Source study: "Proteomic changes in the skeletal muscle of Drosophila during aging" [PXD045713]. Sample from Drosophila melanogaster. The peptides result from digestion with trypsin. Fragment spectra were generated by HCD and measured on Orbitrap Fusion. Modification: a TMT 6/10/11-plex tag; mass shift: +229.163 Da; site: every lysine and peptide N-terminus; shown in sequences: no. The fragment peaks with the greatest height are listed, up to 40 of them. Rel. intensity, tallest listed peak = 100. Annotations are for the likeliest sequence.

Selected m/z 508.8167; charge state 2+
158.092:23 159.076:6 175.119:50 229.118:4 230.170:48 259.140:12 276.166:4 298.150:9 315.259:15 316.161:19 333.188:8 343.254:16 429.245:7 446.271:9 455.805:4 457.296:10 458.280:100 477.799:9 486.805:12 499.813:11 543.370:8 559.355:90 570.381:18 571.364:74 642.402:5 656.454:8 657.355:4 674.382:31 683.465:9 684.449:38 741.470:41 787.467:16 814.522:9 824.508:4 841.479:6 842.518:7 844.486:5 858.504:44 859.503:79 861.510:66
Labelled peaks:
y1	175.119
y2	276.166
y3	333.188
y4	446.271
y5	559.355
y6	674.382
b1	343.254
b2	458.280
b3	571.364
b4	684.449
b5	741.470
b6	842.518
y1-NH3	158.092
y2-NH3	259.140
y3-NH3	316.161
y4-NH3	429.245
y6-NH3	657.355
b6-H2O	824.508
a1	315.259
a3	543.370
a4	656.454
a6	814.522
parent-H2O²⁺	499.813
internal GT	159.076
internal DL	229.118
intact tag	230.170
Candidate peptides:
- IDLLGTR - doubtful
- LDIIGTR - doubtful
- IDLIGTR - doubtful
Leucine and isoleucine cannot be told apart here.